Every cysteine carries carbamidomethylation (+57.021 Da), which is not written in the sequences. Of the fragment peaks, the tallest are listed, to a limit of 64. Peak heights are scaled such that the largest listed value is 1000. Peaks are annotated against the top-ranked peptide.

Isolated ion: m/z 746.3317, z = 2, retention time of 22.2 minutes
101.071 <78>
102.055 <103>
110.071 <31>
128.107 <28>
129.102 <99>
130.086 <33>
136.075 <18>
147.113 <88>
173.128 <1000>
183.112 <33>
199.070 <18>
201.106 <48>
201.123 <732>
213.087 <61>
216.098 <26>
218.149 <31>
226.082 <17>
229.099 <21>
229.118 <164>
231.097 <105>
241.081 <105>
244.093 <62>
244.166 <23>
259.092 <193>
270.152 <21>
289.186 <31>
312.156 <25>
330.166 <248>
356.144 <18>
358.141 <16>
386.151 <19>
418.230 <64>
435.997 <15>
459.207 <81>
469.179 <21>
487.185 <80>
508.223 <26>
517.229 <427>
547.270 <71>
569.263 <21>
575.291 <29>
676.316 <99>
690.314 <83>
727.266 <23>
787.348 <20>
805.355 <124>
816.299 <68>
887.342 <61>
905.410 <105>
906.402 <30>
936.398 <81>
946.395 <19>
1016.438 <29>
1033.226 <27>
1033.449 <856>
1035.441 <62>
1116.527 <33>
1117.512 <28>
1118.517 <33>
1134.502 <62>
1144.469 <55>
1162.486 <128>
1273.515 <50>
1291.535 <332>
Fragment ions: 147.113 (y1 +K); 218.149 (y2 +A); 289.186 (y3 +A); 418.230 (y4 +E); 547.270 (y5 +E); 676.316 (y6 +E); 805.355 (y7 +E); 936.398 (y8 +M); 1033.449 (y9 +P); 517.229 (y9++); 1162.486 (y10 +E); 1291.535 (y11 +E); 201.123 (b2 +TV); 330.166 (b3 +E); 459.207 (b4 +E); 129.102 (y1-H2O); 130.086 (y1-NH3); 787.348 (y7-H2O); 508.223 (y9-H2O++); 1144.469 (y10-H2O); 1273.515 (y11-H2O); 183.112 (b2-H2O); 312.156 (b3-H2O); 173.128 (a2); 201.106 (internal PM-CO); 229.099 (internal PM); 229.118 (internal VE); 231.097 (internal EE-CO); 241.081 (internal EE-H2O); 259.092 (internal EE); 356.144 (internal EEP); 358.141 (internal EPM); 487.185 (internal EEPM); 102.055 (E immonium)
Ranked matches: {"TVEEPMEEEEAAK": 0.99}
Modifications: none | Molecular formula: C61H98N14O27S | Calculated monoisotopic mass: 1490.6447 Da | Species: Homo sapiens | Measured neutral mass: 1490.649 Da | Residues whose order the peaks leave open: T1-V2

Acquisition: Organism(s): Homo sapiens. Recorded for this sample: method: Q Exactive, LC-MS/MS. Ion dissociation was performed by HCD.